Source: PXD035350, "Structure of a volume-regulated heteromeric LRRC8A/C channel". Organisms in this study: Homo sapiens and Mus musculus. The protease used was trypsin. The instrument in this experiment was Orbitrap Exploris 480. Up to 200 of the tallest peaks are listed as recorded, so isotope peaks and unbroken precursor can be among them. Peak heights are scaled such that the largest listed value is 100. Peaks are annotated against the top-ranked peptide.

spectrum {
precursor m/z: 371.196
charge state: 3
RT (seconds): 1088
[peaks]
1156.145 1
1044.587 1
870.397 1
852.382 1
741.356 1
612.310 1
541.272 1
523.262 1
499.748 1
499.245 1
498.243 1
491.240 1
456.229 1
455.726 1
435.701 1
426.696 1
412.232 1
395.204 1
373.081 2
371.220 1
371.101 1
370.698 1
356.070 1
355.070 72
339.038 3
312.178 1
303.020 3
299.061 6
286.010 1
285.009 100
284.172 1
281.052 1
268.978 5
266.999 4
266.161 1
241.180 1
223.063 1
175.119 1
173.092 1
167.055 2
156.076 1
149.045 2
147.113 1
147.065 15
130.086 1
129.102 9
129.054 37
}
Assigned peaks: [(147.113, "y1"), (284.172, "y2"), (412.232, "y3"), (541.272, "y4"), (612.310, "y5"), (741.356, "y6"), (870.397, "y7"), (435.701, "y7++"), (499.748, "y8++"), (129.102, "y1-H2O"), (130.086, "y1-NH3"), (266.161, "y2-H2O"), (395.204, "y3-NH3"), (523.262, "y4-H2O"), (852.382, "y7-H2O"), (426.696, "y7-H2O++"), (491.240, "y8-NH3++")]
ID: LKEEAEQHK
How sure: 90%
Not ruled out: -
Mods: none; Formula: C47H78N14O17; Theoretical neutral mass: 1110.5669 Da; Backbone bonds with an ion: 8 of 8